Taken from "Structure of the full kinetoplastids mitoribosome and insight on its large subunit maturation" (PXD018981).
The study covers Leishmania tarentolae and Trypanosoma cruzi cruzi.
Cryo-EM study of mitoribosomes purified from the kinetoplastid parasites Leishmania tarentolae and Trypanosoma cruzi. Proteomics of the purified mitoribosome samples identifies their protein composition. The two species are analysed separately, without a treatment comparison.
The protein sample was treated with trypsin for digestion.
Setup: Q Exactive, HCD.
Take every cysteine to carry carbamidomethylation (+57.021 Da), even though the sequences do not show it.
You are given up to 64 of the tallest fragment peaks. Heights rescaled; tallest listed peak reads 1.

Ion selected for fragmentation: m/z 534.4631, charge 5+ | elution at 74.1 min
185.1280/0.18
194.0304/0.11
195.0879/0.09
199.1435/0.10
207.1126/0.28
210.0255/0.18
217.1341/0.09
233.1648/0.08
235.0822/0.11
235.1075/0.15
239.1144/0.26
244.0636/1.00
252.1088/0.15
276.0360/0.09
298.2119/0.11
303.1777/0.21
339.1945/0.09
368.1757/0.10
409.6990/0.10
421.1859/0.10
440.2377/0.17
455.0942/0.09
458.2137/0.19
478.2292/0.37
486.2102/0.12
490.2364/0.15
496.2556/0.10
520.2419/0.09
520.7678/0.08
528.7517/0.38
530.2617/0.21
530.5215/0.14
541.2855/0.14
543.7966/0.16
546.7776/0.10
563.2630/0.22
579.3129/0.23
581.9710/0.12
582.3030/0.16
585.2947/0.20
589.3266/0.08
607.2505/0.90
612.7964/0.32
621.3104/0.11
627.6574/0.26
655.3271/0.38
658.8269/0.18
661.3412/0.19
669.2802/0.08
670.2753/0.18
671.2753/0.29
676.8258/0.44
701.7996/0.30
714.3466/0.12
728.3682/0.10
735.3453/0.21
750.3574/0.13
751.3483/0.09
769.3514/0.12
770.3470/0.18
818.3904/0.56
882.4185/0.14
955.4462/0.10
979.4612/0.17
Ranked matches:
1. YANHPNRQSGVQFLTHYNTHQR: 99%
PTMs: none
Formula: C116H170N40O34
Calculated mass: 2667.2803 Da
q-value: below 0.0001
Peak identities: 207.1126 = a2 | 235.1075 = b2 | 303.1777 = y2 | 409.6990 = y6++ | 440.2377 = y3 | 458.2137 = a4 | 478.2292 = y7++ | 486.2102 = b4 | 520.2419 = y8-NH3++ | 528.7517 = y8++ | 541.2855 = y4 | 563.2630 = b10++ | 585.2947 = y9++ | 612.7964 = b11++ | 655.3271 = y5 | 658.8269 = y10++ | 676.8258 = b12++ | 714.3466 = y11-NH3++ | 728.3682 = y18+++ | 750.3574 = b13++ | 818.3904 = y6 | 955.4462 = y7